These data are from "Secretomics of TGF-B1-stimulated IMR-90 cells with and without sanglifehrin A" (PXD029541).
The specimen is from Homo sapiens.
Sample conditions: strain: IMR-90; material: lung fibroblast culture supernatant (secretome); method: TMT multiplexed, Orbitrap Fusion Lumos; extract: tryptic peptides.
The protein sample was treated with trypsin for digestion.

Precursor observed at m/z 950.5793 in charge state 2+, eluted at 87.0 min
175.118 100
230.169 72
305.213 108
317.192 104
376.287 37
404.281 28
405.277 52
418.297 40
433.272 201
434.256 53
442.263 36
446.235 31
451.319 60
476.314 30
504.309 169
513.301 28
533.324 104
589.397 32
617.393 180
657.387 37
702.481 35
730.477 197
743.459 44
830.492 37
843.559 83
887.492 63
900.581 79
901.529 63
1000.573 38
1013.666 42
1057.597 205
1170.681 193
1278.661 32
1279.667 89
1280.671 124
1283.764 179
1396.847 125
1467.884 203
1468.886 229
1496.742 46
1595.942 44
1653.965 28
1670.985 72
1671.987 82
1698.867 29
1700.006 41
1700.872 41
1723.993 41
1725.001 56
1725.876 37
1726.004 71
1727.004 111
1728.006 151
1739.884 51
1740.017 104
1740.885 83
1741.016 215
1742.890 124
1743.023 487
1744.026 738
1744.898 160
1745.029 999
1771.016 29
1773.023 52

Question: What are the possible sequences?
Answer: [TMTpro]-QALLLGLTQLVEAAR
Confidence: very strong, 99%

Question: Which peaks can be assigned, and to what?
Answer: y1 175.118, whole tag 305.213, y3 317.192, a1 405.277, b1 433.272, int TQLV 442.263, y4 446.235, a2 476.314, b2 504.309, a3 589.397, b3 617.393, a4 702.481, b4 730.477, b5 843.559, y8 887.492, b6 900.581, y9 1000.573, b7 1013.666, y10 1057.597, y11 1170.681, y12 1283.764, y13 1396.847, y14 1467.884, y14+i 1468.886

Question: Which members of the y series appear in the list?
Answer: y1, y3, y4, y8, y9, y10, y11, y12, y13 and y14.